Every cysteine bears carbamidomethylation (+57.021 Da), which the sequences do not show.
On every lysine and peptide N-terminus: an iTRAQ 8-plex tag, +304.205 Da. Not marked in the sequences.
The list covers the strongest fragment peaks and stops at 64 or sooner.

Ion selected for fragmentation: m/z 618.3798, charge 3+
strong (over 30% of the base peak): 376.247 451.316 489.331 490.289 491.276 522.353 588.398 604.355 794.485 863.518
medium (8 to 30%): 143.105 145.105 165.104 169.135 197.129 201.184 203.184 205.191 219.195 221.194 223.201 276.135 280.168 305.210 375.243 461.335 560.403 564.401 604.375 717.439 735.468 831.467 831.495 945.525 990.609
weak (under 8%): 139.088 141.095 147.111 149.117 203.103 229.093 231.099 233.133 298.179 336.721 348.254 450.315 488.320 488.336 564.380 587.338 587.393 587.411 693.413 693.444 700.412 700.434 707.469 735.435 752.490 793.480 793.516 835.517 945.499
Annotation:
y(1)+: 451.316
y(2)+: 564.401
y(3)+: 693.444
y(4)+: 794.485
y(6)+: 990.609
b(1)+: 376.247
b(2)+: 489.331
b(3)+: 588.398
b(4)+: 735.468
b(5)+: 863.518
a(1)+: 348.254
a(2)+: 461.335
a(3)+: 560.403
a(4)+: 707.469
internal PV: 197.129
internal FQ: 276.135
cleaved tag: 305.210
Putative peptide: ALVFQPVTELK
ID confidence: very strong
Mods: only the fixed ones
Theoretical neutral mass: 1852.1283 Da
Precursor mass error: -5.8 ppm
Intensity explained: 51%
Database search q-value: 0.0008
From protein: ATP-dependent 6-phosphofructokinase (PFKM, A0ABI8AH60)

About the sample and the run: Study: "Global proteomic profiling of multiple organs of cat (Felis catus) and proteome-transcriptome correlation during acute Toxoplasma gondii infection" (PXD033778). The sample was taken from Felis catus. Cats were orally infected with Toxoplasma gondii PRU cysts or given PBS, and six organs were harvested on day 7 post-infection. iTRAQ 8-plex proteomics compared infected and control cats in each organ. Enzyme: trypsin. The peptides were measured on TripleTOF 5600.